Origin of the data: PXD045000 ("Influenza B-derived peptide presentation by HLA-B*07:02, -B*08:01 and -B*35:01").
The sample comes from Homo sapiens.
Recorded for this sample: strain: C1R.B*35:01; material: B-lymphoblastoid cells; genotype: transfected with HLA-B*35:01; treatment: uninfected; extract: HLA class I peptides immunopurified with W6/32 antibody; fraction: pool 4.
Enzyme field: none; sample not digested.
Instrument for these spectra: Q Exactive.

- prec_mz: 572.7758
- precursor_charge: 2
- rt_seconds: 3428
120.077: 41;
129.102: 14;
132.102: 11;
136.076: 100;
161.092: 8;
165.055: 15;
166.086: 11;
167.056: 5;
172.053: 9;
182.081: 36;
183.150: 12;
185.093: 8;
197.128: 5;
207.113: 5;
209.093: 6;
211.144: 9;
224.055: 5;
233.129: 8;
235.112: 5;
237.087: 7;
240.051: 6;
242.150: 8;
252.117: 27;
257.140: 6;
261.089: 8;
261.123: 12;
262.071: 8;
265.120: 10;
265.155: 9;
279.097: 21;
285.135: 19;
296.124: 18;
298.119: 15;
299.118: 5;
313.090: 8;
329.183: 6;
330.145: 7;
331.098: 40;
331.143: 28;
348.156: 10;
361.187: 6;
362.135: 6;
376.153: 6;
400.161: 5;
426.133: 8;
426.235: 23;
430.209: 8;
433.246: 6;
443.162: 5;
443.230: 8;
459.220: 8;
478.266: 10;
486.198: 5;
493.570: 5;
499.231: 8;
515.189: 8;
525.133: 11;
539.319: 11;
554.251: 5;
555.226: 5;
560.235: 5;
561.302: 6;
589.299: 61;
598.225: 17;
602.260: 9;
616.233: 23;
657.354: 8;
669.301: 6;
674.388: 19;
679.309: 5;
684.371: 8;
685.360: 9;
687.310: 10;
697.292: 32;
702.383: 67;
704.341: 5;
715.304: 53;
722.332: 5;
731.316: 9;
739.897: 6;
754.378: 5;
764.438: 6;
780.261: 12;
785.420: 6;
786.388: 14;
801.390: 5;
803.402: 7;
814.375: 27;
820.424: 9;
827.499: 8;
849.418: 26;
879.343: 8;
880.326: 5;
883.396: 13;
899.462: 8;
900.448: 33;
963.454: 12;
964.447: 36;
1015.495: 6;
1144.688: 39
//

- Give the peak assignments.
  y1 +Y	182.081
y2 +N	296.124
y3 +M(+15.99)	443.162
b2 +YP	261.123
b3 +S	348.156
b5 +IQ	589.299
b6 +I	702.383
b7 +M(+15.99)	849.418
b8 +N	963.454
y2-NH3	279.097
y3-NH3	426.133
y7-CH4SO	820.424
y8-NH3	964.447
b3-H2O	330.145
b4-H2O	443.230
b6-H2O	684.371
b6-NH3	685.360
b7-CH4SO	785.420
b8-CH4SO	899.462
a2	233.129
a5	561.302
a6	674.388
int(SIQ)	329.183
int(PSIQ)	426.235
int(PSIQI)	539.319
Y immonium	136.076

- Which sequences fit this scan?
  YPSIQIM(+15.99)NY
P(correct): 99%
Also possible: none in contention

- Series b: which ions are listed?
  b2, b3, b5, b6, b7 and b8.

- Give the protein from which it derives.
  Proto-oncogene c-Rel (REL, Q04864), residues 47 to 55.

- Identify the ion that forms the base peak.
  m/z 136.076 is due to Y immonium, that is, the immonium ion of tyrosine.